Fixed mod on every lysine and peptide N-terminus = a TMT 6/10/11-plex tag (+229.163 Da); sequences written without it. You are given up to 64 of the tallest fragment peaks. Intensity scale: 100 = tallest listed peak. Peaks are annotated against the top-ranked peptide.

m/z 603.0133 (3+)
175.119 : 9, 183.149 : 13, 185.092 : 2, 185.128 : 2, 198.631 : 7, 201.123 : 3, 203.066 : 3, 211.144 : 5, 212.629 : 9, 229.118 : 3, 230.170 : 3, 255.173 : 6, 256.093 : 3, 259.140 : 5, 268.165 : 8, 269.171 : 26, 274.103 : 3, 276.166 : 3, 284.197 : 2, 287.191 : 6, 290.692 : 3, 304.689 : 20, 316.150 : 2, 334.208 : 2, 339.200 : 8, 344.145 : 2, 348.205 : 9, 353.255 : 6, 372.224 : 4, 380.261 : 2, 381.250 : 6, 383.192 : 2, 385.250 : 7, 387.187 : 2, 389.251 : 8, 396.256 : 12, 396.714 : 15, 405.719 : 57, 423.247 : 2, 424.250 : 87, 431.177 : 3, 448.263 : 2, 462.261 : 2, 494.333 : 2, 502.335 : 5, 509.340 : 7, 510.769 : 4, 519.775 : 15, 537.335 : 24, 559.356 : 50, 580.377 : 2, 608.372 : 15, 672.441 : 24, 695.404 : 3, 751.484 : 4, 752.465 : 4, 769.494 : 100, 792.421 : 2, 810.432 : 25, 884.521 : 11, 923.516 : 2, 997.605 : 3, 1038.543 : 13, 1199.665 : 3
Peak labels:
  175.119 y1
  183.149 PL-28 internal
  185.128 LA internal
  201.123 DL-28 internal
  203.066 SD internal
  211.144 PL internal
  212.629 b2^2
  229.118 DL internal
  230.170 tag ion
  256.093 ASD-18 internal
  259.140 y2-17
  268.165 PLG internal
  269.171 b3^2
  274.103 ASD internal
  276.166 y2
  284.197 LGI internal
  287.191 b1
  304.689 b4^2
  316.150 SDL internal
  339.200 b5-18^2
  344.145 DLD internal
  348.205 b5^2
  372.224 y3-17
  381.250 PLGI internal
  383.192 DPLG internal
  385.250 y7^2
  387.187 LASD internal
  389.251 y3
  396.256 a2
  396.714 b6-18^2
  405.719 b6^2
  424.250 b2
  431.177 SDLD internal
  462.261 b7^2
  494.333 PLGIL internal
  502.335 y4
  509.340 a3
  510.769 b8-18^2
  519.775 b8^2
  537.335 b3
  559.356 y5
  580.377 a4
  608.372 b4
  672.441 y6
  695.404 b5
  751.484 y7-18
  752.465 y7-17
  769.494 y7
  792.421 b6-18
  810.432 b6
  884.521 y8
  923.516 b7
  997.605 y9
  1038.543 b8
  1199.665 y11
Candidates, best first:
- GHLASDLDPLGILTR: 99%
Elemental formula: C77[13C]4H136N21[15N]O24; Error: -1.2 ppm; Explained intensity: 96%; Backbone bonds with an ion: 14 of 14; From protein: 2-oxoglutarate dehydrogenase, mitochondrial (Ogdh1, Q8IQQ0); Location: 141-155; Organism: Drosophila melanogaster; Precursor neutral mass: 1806.018 Da

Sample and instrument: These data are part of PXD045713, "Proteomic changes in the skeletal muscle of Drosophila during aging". The sample under study is from Drosophila melanogaster. Sample conditions: run type: fraction series; strain: w1118; material: thorax (skeletal muscle), male; mixed conditions: age 1 week and 8 weeks; fraction: 1. Proteins were cut into peptides with trypsin. MS2 spectra: HCD, acquired on Orbitrap Fusion.